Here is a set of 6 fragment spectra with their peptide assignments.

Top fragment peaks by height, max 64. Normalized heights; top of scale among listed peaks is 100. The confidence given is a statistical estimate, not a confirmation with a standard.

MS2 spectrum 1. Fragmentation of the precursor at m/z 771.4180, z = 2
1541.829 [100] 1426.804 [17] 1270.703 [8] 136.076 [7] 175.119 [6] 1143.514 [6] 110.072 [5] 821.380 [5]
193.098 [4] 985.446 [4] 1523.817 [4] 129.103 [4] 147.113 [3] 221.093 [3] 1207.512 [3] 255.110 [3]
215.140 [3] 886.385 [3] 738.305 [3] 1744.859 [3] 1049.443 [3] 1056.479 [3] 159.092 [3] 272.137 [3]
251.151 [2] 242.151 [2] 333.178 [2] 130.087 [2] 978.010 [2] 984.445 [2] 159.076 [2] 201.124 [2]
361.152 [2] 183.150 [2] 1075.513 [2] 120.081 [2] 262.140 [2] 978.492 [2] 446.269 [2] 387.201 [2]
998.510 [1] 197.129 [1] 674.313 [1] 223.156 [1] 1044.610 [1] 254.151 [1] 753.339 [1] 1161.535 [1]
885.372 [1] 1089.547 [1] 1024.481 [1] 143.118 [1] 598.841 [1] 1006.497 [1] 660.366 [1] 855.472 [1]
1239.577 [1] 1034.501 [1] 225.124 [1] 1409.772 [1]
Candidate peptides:
1. DRPEESALLTALAR, 90%
Modifications: none | Elemental formula: C65H112N20O23 | Precursor error: +0.3 ppm | Protein match: Phenolphthiocerol synthesis polyketide synthase type I Pks15/1 (SRIMR7_01755, A0ABY3YSW9) | Species: Streptomyces rimosus | Precursor neutral mass: 1540.821 Da
Assigned peaks: 175.12 -> y1; 255.11 -> b2-NH3; 272.14 -> b2; 1044.61 -> y10; 1270.70 -> y12; 1409.77 -> y13-NH3; 1426.80 -> y13; 1541.83 -> precursor

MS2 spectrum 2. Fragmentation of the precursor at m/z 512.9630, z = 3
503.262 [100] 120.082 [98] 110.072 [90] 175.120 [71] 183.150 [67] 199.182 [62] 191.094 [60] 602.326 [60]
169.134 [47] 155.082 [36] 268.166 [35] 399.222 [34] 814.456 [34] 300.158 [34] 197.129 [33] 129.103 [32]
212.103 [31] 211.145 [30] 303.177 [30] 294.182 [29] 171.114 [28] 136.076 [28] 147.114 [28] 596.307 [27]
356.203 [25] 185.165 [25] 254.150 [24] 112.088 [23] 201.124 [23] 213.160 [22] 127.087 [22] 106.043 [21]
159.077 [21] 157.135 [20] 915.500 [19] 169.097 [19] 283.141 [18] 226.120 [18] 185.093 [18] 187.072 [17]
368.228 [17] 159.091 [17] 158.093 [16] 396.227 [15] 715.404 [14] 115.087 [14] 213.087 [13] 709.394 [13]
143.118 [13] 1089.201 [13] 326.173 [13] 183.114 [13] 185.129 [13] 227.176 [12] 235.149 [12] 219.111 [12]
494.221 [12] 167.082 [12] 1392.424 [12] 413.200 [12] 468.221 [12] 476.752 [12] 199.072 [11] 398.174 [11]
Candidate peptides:
1. LLPGAGLAELVAEQR, 99%
Modifications: none | Elemental formula: C68H117N19O21 | Precursor error: +0.0 ppm | Protein match: Tyrocidine synthase 3 (tycC3, A0ABY3YY77) | Species: Streptomyces rimosus | Precursor neutral mass: 1535.867 Da
Assigned peaks: 112.09 -> R-NH3 immonium; 158.09 -> y1-NH3; 175.12 -> y1; 199.18 -> a2; 226.12 -> int PGA; 227.18 -> b2; 268.17 -> int LPG; 283.14 -> int PGAG; 300.16 -> int VAE; 303.18 -> y2; 396.23 -> int PGAGL; 503.26 -> y4; 602.33 -> y5; 715.40 -> y6; 915.50 -> y8

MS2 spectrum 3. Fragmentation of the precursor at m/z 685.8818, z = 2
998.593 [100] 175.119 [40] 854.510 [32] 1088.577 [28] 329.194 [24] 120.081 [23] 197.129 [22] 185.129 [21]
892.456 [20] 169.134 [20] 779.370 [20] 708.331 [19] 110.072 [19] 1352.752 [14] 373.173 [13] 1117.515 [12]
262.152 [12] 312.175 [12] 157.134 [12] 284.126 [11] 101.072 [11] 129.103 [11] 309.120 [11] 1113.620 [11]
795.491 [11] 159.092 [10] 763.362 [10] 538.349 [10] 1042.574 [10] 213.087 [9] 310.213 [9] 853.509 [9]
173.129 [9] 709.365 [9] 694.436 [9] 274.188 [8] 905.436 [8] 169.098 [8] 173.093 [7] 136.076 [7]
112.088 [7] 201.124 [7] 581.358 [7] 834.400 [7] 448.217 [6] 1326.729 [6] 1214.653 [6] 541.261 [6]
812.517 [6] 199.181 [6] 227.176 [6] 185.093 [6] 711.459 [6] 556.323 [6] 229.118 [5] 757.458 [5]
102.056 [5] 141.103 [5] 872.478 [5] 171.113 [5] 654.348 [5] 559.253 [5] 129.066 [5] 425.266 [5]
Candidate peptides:
1. SGLDWTILRPGR, 99%
Modifications: none | Elemental formula: C61H99N19O17 | Precursor error: +1.8 ppm | Protein match: Sugar epimerase YhfK (yhfK, A0ABY3Z3Z5) | Species: Streptomyces rimosus | Precursor neutral mass: 1369.749 Da
Assigned peaks: 112.09 -> R-NH3 immonium; 159.09 -> W immonium; 175.12 -> y1; 329.19 -> y3; 373.17 -> b4; 559.25 -> b5; 581.36 -> y5-NH3; 694.44 -> y6-NH3; 711.46 -> y6; 795.49 -> y7-NH3; 812.52 -> y7; 998.59 -> y8; 1042.57 -> b9; 1113.62 -> y9

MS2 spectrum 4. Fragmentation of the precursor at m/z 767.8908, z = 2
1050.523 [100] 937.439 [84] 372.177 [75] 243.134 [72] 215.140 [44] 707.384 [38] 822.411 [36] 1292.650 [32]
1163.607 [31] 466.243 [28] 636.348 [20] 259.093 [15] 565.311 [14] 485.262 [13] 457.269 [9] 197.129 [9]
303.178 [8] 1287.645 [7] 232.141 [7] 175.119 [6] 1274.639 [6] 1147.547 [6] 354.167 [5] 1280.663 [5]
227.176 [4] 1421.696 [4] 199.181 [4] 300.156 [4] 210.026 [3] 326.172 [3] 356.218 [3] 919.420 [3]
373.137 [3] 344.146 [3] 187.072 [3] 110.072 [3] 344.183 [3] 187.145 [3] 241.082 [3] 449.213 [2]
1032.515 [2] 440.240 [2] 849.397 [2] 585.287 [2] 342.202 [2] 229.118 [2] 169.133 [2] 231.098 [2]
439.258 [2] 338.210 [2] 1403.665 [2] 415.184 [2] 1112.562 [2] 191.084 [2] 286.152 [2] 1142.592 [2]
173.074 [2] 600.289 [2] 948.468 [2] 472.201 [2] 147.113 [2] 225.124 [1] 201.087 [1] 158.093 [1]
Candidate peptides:
1. IEEILDDAAVYAGR, 99%
Modifications: none | Elemental formula: C67H107N17O24 | Precursor error: -0.3 ppm | Protein match: Enolase (eno2, A0ABY3Z4Z2) | Species: Streptomyces rimosus | Precursor neutral mass: 1533.767 Da
Assigned peaks: 158.09 -> y1-NH3; 175.12 -> y1; 187.07 -> int DA; 199.18 -> int IL-CO; 215.14 -> a2; 225.12 -> b2-H2O; 227.18 -> int IL; 229.12 -> int LD; 231.10 -> int EE-CO; 232.14 -> y2; 241.08 -> int EE-H2O; 243.13 -> b2; 259.09 -> int EE; 286.15 -> y3-NH3; 303.18 -> y3; 338.21 -> int EIL-H2O; 342.20 -> int ILD; 344.15 -> int LDD; 344.18 -> a3; 354.17 -> b3-H2O; 356.22 -> int EIL; 372.18 -> b3; 373.14 -> int DDAA; 415.18 -> int LDDA; 449.21 -> y4-NH3; 457.27 -> a4; 466.24 -> y4; 485.26 -> b4; 565.31 -> y5; 636.35 -> y6; 707.38 -> y7; 822.41 -> y8; 919.42 -> y9-H2O; 937.44 -> y9; 1032.52 -> y10-H2O; 1050.52 -> y10; 1163.61 -> y11; 1274.64 -> y12-H2O; 1292.65 -> y12; 1421.70 -> y13

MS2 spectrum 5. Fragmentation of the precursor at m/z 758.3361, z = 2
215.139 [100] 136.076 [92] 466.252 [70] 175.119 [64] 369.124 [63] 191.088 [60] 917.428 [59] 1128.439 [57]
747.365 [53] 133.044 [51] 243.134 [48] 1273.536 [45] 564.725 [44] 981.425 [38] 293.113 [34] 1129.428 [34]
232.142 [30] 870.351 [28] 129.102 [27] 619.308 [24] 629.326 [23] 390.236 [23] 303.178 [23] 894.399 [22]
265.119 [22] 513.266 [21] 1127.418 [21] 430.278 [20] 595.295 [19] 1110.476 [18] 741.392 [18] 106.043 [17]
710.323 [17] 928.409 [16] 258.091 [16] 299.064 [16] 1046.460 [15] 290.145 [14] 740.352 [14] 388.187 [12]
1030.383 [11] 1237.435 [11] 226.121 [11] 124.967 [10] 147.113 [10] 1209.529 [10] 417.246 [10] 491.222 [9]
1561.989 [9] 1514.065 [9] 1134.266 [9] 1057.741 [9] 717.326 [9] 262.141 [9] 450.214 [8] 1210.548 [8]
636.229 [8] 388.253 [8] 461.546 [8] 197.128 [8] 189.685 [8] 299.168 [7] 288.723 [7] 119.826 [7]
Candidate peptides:
1. EIYESM(+15.99)GAGGDKDK, 99%
Modifications: oxidation on M6 | Elemental formula: C62H98N16O26S | Precursor error: +1.2 ppm | Protein match: DUF3039 domain-containing protein (SRIMR7_25500, A0ABY3ZAN3) | Species: Streptomyces rimosus | Precursor neutral mass: 1514.658 Da
Assigned peaks: 129.10 -> y1-H2O; 136.08 -> Y immonium; 147.11 -> y1; 215.14 -> a2; 243.13 -> b2; 262.14 -> y2; 388.19 -> b3-H2O; 390.24 -> y3; 491.22 -> y10++; 619.31 -> y6; 747.37 -> y8; 894.40 -> y9; 981.43 -> y10; 1110.48 -> y11; 1273.54 -> y12

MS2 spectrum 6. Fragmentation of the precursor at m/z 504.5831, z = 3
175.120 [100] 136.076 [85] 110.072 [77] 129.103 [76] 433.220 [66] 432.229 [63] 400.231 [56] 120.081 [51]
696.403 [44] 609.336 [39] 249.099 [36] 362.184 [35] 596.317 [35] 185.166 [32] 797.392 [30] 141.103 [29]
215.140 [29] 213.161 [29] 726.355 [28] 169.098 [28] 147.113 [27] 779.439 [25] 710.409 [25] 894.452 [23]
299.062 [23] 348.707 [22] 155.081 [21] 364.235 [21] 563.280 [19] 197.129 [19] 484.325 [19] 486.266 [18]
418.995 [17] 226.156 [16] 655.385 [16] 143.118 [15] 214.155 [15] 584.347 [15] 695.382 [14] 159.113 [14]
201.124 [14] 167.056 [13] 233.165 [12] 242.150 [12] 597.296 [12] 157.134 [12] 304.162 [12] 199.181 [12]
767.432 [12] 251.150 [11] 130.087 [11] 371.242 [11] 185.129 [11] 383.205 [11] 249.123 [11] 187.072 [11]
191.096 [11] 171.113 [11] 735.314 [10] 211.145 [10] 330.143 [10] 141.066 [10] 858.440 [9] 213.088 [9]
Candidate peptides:
1. LIHINADGDMPGMK, 90%
Modifications: none | Elemental formula: C64H106N18O20S2 | Precursor error: +0.2 ppm | Protein match: Glutamate synthase (NADPH) large chain (gltB1, A0ABY3ZAX9) | Species: Streptomyces rimosus | Precursor neutral mass: 1510.727 Da
Assigned peaks: 110.07 -> H immonium; 129.10 -> y1-H2O; 130.09 -> y1-NH3; 147.11 -> y1; 199.18 -> a2; 364.24 -> b3; 432.23 -> y4; 735.31 -> y7

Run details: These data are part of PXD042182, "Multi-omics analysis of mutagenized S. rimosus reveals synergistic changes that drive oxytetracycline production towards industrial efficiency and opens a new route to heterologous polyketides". The material is from Streptomyces rimosus subsp. rimosus. Glass-bead lysis in ammonium bicarbonate, trifluoroethanol, DTT/iodoacetamide, trypsin digestion, SepPak cleanup; nanoLC C18 67 min gradient on Q Exactive Plus, data-dependent top 10 HCD; MaxQuant label-free quantification. Enzyme used for proteolysis: trypsin. The software merged each recognised isotope cluster into one peak at charge 1.